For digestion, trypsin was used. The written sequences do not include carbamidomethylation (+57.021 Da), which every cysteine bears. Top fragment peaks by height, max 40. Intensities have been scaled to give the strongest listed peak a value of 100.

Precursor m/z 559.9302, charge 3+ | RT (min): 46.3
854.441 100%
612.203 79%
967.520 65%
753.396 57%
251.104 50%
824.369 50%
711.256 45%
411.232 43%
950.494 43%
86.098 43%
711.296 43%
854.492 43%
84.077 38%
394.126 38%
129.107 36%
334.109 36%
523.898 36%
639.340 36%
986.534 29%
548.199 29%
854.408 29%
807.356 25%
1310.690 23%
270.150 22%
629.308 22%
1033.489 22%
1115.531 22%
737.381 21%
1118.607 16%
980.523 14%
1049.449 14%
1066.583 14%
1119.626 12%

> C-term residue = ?
K = lysine.

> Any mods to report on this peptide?
Yes; oxidation on M4.

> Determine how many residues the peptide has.
14 residues.

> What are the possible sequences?
DYDM[Oxidation]AVITNDIYTK
Conf.: confident

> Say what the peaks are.
86.10 L/I immonium | 251.10 a2 | 334.11 int. DM[Oxidation]A | 394.13 b3 | 411.23 y3 | 548.20 b5-CH4SO | 612.20 b5 | 639.34 y5 | 711.26 b6 | 753.40 y6 | 824.37 b7 | 854.44 y7 | 950.49 y8-NH3 | 967.52 y8 | 1066.58 y9 | 1119.63 y10-H2O

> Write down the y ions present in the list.
y3, y5, y6, y7, y8 and y9.

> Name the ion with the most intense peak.
Ion: y7. m/z: 854.441. Corresponds to the last 7 residues (TNDIYTK), charge 1+.